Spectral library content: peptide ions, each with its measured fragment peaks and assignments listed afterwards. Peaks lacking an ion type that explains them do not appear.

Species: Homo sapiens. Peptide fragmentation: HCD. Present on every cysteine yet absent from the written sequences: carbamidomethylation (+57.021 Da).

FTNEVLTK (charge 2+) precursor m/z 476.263
120.082 -> 999 = imm(F) | 129.103 -> 43 = y1-H2O | 130.087 -> 28 = y1-NH3 | 147.114 -> 108 = y1
198.089 -> 21 = internal TN-H2O | 215.141 -> 19 = internal LT | 216.099 -> 49 = internal TN | 221.129 -> 393 = a2
226.084 -> 24 = internal NE-H2O | 230.152 -> 26 = y2-H2O | 244.094 -> 147 = internal NE | 248.162 -> 190 = y2
249.125 -> 132 = b2 | 327.130 -> 19 = internal TNE-H2O | 343.163 -> 184 = internal NEV | 345.144 -> 83 = internal TNE
361.246 -> 218 = y3 | 460.315 -> 90 = y4 | 589.359 -> 90 = y5 | 703.401 -> 463 = y6
804.449 -> 246 = y7
Probability: 99%